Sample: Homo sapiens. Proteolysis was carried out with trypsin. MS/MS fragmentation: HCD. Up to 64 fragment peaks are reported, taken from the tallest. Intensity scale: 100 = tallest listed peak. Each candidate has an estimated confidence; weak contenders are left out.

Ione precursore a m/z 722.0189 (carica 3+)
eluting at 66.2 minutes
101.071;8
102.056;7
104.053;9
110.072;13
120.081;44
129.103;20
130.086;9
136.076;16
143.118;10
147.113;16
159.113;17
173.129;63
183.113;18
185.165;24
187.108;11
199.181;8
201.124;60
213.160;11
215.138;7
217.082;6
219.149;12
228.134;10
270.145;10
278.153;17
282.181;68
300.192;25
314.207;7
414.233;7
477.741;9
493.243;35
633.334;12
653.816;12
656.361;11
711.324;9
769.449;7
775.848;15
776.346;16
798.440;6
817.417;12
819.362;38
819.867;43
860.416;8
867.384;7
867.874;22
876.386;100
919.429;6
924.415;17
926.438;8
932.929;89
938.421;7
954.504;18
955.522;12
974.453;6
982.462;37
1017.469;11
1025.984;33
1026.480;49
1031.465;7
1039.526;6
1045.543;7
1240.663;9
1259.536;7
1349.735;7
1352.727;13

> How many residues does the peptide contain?
Number of residues: 18.

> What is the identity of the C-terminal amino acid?
Lysine, i.e. K.

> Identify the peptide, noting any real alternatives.
LSVLNSEDELNRWDSQMK
Confidence: 99%

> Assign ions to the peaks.
- immonium Q, 101.071
- immonium E, 102.056
- immonium M, 104.053
- y1-H2O, 129.103
- y1-NH3, 130.086
- y1, 147.113
- int SV-CO, 159.113
- a2, 173.129
- b2-H2O, 183.113
- int VL-CO, 185.165
- int SV, 187.108
- b2, 201.124
- int VL, 213.160
- int SE, 217.082
- int LN, 228.134
- y2, 278.153
- b3-H2O, 282.181
- b3, 300.192
- int SVLN, 414.233
- y4, 493.243
- y10²⁺, 653.816
- y11²⁺, 711.324
- y12²⁺, 775.848
- y6-H2O, 776.346
- y13²⁺, 819.362
- y13²⁺ 13C, 819.867
- y14-H2O²⁺, 867.384
- y14-NH3²⁺, 867.874
- y14²⁺, 876.386
- y15-NH3²⁺, 924.415
- y15²⁺, 932.929
- y16²⁺, 982.462
- y17-NH3²⁺, 1017.469
- y17²⁺, 1025.984
- y17²⁺ 13C, 1026.480

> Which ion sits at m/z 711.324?
m/z 711.324 = y11²⁺; the last 11 residues (DELNRWDSQMK), charge 2+.

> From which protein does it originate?
Msx2-interacting protein (SPEN, Q96T58), residues 1328 to 1345.